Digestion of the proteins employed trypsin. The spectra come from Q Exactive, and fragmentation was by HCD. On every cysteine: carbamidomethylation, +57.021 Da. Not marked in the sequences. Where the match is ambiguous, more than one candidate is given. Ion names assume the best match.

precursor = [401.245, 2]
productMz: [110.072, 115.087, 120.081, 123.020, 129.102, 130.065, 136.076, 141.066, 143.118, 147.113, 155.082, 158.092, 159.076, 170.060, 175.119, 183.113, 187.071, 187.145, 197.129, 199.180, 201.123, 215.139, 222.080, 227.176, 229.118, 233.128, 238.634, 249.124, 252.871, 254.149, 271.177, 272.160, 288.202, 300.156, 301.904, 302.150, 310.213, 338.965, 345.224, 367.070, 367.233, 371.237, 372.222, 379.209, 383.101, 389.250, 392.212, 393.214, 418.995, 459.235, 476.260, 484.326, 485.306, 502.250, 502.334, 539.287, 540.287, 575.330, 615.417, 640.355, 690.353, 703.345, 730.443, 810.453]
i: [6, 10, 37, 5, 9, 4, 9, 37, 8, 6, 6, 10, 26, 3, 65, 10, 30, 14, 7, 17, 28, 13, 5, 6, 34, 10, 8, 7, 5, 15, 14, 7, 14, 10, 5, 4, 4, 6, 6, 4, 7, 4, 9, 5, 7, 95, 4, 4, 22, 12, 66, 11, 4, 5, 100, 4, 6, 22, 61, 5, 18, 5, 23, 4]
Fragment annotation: y1 +R (175.12) | y2 +L (288.20) | y3 +T (389.25) | y4 +L (502.33) | y5 +L (615.42) | y6 +D (730.44) | b2 +AD (187.07) | b3 +L (300.16) | y1-NH3 (158.09) | y2-NH3 (271.18) | y3-H2O (371.24) | y3-NH3 (372.22) | y4-H2O (484.33) | y4-NH3 (485.31) | a2 (159.08) | a3 (272.16) | internal LT-CO (187.15) | internal LT-H2O (197.13) | internal LL-CO (199.18) | internal DL-CO (201.12) | internal LT (215.14) | internal LL (227.18) | internal DL (229.12)
Top candidate: ADLLTLR, probability 99%
PTMs: none | Chemical formula: C35H64N10O11 | Monoisotopic mass: 800.4756 Da | Intensity explained: 59% | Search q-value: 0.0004 | Observed mass: 800.475 Da